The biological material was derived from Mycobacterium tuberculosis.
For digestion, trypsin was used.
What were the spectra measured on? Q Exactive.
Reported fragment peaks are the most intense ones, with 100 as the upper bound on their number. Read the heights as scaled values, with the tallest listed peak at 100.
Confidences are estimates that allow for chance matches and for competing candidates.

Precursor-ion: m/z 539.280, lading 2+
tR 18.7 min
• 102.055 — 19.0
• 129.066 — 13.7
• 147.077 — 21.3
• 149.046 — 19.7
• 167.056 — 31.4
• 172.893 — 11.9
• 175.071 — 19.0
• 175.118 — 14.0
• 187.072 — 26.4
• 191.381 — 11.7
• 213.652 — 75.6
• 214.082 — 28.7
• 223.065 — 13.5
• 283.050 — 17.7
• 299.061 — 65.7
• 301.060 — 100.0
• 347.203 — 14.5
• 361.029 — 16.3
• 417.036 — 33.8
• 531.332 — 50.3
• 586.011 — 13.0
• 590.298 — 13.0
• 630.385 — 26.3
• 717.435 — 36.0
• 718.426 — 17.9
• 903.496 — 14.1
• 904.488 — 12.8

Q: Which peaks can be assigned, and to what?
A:
m/z 175.118: y1+ +R
m/z 347.203: y3+ +TA
m/z 531.332: y5+ +AL
m/z 630.385: y6+ +V
m/z 717.435: y7+ +S
m/z 903.496: y9+ +GE
m/z 175.071: b2+ +SS
m/z 214.082: b3-H2O+
m/z 147.077: a2+
m/z 102.055: imm E

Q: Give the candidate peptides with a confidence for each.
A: SSGESVALTAR [99%]

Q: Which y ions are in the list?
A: y1, y3, y5, y6, y7 and y9.

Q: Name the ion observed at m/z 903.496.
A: The ion y9+ gives the peak at m/z 903.496; it corresponds to the last 9 residues (GESVALTAR), charge 1+.